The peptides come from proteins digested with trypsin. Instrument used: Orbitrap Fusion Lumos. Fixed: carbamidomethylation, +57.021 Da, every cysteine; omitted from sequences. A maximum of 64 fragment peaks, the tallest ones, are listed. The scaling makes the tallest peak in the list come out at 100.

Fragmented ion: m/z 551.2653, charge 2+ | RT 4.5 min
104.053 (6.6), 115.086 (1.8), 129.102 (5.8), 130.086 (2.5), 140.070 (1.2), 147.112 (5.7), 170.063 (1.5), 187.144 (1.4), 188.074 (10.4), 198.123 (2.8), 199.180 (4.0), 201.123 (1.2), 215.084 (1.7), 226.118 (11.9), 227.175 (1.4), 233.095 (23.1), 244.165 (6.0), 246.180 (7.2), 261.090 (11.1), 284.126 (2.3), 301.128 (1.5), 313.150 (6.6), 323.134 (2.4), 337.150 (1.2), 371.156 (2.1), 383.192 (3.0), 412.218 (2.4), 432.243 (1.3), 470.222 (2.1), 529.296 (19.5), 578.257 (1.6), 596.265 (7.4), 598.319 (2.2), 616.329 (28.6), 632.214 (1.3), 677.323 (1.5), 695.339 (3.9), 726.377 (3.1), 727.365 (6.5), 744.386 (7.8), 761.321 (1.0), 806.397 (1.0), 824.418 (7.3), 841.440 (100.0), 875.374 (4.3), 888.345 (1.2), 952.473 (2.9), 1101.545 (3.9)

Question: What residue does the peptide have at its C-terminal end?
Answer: Lysine [K].

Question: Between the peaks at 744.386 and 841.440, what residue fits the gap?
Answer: Observed 97.054, residue mass 97.053, matched to proline (P).

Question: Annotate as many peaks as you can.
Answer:
| m/z | ion |
|---|---|
| 147.112 | y1 +K |
| 246.180 | y2 +V |
| 432.243 | y4 +GE |
| 529.296 | y5 +P |
| 616.329 | y6 +S |
| 744.386 | y7 +Q |
| 841.440 | y8 +P |
| 261.090 | b2 +ME |
| 129.102 | y1-H2O |
| 130.086 | y1-NH3 |
| 598.319 | y6-H2O |
| 726.377 | y7-H2O |
| 727.365 | y7-NH3 |
| 824.418 | y8-NH3 |
| 412.218 | y8-H2O(2+) |
| 952.473 | y9-H2O |
| 233.095 | a2 |
| 198.123 | internal-PQ-CO |
| 226.118 | internal-PQ |
| 313.150 | internal-PQS |
| 371.156 | internal-SPGE |
| 383.192 | internal-PGEV |
| 596.265 | internal-PQSPGE |
| 104.053 | immonium M |

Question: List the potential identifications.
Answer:
1) MEPQSPGEVK	0.99

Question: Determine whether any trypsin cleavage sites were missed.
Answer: There are none.

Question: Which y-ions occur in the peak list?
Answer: y1, y2, y4, y5, y6, y7 and y8.

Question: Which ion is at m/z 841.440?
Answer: Identity of m/z 841.440: y8 - the last 8 residues (PQSPGEVK), charge 1+.

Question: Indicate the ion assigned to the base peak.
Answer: m/z 841.440 corresponds to y8, i.e. the last 8 residues (PQSPGEVK), charge 1+.